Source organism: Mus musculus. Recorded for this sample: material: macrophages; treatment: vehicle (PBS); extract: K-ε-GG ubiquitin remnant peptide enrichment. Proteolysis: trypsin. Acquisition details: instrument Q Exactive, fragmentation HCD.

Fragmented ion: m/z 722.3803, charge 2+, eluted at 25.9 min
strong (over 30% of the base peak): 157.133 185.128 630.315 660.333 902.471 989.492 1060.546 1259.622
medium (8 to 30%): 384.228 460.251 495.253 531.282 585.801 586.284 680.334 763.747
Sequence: AIAQASK[GG]EAGVER
Posterior probability: 0.99
Monoisotopic mass: 1442.7478 Da
Share of listed intensity explained: 94%
Bonds covered: 7 of 12
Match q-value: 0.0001
Protein's organism: Mus musculus
Explained peaks: 460.251: y4 | 531.282: y5 +A | 660.333: y6 +E | 902.471: y7 +K[GG] | 989.492: y8 +S | 495.253: y8^2 | 1060.546: y9 +A | 1259.622: y11 +AQ | 630.315: y11^2 | 185.128: b2 +AI | 384.228: b4 +AQ | 585.801: y10-H2O^2 | 586.284: y10-NH3^2 | 157.133: a2